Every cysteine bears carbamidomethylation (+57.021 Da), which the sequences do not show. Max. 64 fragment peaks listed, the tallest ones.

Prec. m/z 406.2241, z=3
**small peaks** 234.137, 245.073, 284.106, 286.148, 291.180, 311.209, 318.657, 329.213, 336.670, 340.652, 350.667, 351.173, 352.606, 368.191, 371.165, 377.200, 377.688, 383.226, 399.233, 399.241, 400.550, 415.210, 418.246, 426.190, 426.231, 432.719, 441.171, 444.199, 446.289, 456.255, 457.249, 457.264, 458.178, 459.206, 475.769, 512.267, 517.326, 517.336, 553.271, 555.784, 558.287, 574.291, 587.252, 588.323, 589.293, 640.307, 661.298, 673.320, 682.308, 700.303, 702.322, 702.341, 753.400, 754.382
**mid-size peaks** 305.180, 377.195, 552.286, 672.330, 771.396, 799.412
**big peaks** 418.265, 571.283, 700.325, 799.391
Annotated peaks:
- y3 +ASK, 305.180
- y4 +I, 418.265
- y5 +V, 517.336
- y10^2, 552.286
- b3 +LRE, 399.233
- b4 +G, 456.255
- b5 +D, 571.283
- b5^2, 286.148
- b6 +E, 700.325
- b6^2, 350.667
- b7 +V, 799.391
- b5-H2O, 553.271
- b6-H2O, 682.308
- a6, 672.330
- a7, 771.396
- parent-NH3^3, 400.550
Best hit: LREGDEVIASK
ID confidence: 99%
Other contenders: none in contention
Calculated monoisotopic mass: 1215.6459 Da
Precursor error: +3.7 ppm
Share of listed intensity explained: 68%
Protein match: DNA topoisomerase (ATP-hydrolyzing) (NEF87_004585, A0ABY6HXQ4)
Species: Candidatus Lokiarchaeum
Order not fixed by the main ion series: R2-E3, A9-K11

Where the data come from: The analysed material came from Candidatus Lokiarchaeum ossiferum. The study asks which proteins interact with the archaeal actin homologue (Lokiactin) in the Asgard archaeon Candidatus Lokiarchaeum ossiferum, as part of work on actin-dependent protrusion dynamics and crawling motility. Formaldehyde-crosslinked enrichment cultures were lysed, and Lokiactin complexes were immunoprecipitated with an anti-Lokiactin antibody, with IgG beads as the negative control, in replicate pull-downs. Experimental condition: material: formaldehyde-crosslinked cell lysate; treatment: anti-Lokiactin antibody pull-down; extract: immunoprecipitation, on-bead digest. The protease here was trypsin. Instrument used: timsTOF HT.